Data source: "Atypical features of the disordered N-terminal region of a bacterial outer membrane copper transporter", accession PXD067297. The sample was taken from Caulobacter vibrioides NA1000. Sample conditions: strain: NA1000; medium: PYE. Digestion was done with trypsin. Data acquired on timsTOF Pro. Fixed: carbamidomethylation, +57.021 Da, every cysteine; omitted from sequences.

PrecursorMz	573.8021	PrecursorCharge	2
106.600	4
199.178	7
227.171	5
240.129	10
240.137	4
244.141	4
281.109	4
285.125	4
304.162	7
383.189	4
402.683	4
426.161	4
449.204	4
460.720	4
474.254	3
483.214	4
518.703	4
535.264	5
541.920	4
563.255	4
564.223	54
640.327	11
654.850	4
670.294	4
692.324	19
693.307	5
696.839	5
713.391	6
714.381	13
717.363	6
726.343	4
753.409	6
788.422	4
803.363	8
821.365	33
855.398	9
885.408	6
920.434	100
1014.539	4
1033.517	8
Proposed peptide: LLVEKPGEFD [0.99]
Modifications: none
Chemical formula: C53H83N11O17
Precursor error: -6.3 ppm
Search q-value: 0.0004
From protein: Fructose-1,6-bisphosphate aldolase (CCNA_03360, A0A0H3CBD8)
Taxon: Caulobacter vibrioides
Order not shown by the fragments: P6-E8, F9-D10
Marked peaks:
199.178 a2+
227.171 b2+
281.109 y2+
460.720 y8++
564.223 y5+
692.324 y6+
821.365 y7+
920.434 y8+
1033.517 y9+